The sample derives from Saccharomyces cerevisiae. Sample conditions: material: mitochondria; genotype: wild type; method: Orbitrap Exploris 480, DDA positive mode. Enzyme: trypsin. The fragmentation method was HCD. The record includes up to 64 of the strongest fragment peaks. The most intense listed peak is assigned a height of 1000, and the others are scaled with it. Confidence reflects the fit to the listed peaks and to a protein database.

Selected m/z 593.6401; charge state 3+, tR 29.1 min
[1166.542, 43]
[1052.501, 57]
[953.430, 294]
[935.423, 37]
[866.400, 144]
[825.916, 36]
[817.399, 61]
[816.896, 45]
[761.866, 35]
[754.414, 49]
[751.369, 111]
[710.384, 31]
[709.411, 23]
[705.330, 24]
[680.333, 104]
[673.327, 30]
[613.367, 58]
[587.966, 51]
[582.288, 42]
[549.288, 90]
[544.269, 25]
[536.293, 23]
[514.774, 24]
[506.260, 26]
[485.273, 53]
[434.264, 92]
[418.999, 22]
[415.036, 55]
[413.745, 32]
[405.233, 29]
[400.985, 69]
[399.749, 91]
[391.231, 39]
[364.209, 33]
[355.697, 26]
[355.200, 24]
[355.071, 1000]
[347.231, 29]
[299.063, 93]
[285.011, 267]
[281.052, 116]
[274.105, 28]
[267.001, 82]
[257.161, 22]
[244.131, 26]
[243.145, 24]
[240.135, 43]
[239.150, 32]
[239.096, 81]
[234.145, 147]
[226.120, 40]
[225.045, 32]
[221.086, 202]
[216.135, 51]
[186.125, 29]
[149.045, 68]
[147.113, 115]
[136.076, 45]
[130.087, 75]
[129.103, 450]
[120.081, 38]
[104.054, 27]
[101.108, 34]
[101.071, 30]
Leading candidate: KQLDKNVSDAMDSLSK
Confidence: 0.99
Calculated monoisotopic mass: 1777.8880 Da
Error: +5.9 ppm
Matched intensity: 53%
Bond coverage: 15 of 15
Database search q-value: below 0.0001
Protein match: Mitochondrial outer membrane protein OM45 (OM45, P16547)
Position in protein: 312-327
Protein's organism: Saccharomyces cerevisiae
What each peak is: y1-H2O (129.103), y9 (953.430), y2 (234.145), y8 (866.400), y1 (147.113), y7 (751.369), y6 (680.333), y4 (434.264), y5 (549.288), y1-NH3 (130.087), y15-NH3^2 (817.399), b5 (613.367), y10 (1052.501), b4 (485.273), parent-NH3^3 (587.966), y2-H2O (216.135), b15^2 (816.896), y11 (1166.542), b2-NH3 (240.135), b2-H2O^2 (120.081), y9-H2O (935.423), y15^2 (825.916), y14^2 (761.866), a1 (101.108), b6^2 (364.209), b2-H2O (239.150), b7^2 (413.745), b6-NH3 (710.384), imm Q (101.071), b12^2 (673.327), b7-NH3^2 (405.233), y3 (347.231), SDA internal (274.105), imm M (104.054), DK internal (244.131), b6-NH3^2 (355.697), b9-NH3^2 (506.260), KN internal (243.145), b6-H2O^2 (355.200), b9^2 (514.774), y13^2 (705.330), b6-H2O (709.411), b2 (257.161)